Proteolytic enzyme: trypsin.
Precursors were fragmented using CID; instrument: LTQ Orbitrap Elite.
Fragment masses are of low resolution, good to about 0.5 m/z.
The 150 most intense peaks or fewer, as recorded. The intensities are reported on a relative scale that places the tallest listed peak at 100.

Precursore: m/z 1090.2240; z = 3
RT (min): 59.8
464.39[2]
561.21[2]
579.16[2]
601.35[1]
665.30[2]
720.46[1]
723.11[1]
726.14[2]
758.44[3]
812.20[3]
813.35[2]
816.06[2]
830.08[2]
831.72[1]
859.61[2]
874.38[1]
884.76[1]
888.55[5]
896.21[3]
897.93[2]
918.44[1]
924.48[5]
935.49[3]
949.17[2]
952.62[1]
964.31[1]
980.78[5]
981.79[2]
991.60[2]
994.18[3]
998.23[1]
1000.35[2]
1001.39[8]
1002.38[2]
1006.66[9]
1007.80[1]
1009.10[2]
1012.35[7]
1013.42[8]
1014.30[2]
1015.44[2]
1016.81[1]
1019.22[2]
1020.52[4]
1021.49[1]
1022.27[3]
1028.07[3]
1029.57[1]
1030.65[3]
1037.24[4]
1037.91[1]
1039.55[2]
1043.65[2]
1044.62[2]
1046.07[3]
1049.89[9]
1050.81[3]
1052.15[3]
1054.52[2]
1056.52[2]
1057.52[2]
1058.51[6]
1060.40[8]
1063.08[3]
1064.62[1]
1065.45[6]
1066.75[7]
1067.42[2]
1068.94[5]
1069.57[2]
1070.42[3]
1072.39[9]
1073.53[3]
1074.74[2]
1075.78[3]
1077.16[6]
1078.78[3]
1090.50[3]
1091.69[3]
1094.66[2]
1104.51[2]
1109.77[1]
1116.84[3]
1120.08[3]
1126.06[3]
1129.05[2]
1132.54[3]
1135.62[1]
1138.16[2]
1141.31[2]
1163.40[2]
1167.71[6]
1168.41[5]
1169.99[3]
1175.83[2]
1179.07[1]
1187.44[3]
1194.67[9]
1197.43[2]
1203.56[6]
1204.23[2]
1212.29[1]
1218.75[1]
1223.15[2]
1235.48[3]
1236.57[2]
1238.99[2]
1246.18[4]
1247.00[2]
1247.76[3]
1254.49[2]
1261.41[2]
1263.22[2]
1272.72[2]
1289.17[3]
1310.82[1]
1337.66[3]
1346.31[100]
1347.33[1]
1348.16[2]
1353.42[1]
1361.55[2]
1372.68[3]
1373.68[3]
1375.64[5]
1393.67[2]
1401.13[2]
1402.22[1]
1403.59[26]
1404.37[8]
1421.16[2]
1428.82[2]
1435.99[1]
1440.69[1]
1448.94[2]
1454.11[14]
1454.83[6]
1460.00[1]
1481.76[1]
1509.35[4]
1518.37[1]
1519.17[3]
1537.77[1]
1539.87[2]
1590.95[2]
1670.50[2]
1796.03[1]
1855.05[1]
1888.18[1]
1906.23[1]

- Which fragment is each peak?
  758.44 y7, 888.55 y16²⁺, 980.78 y18²⁺ +IA, 1037.24 y19²⁺ +I, 1167.71 y22²⁺ +FGG, 1403.59 y27²⁺, 1454.11 y28²⁺ +T, 579.16 b5, 935.49 b9, 1020.52 b19²⁺, 1077.16 b20²⁺ +L, 1006.66 y29-NH3³⁺ or y29-H2O³⁺

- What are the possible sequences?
  AYQTDPTSAFGGIIAFNRELDAATAQAIISR
ID confidence: 0.99

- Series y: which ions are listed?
  y7, y16, y18, y19, y22, y27 and y28.

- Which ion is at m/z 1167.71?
  m/z 1167.71 is labelled y22²⁺, which refers to the last 22 residues (FGGIIAFNRELDAATAQAIISR), charge 2+.

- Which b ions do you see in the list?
  b5, b9, b19 and b20.

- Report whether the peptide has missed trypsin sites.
  1 (after R18).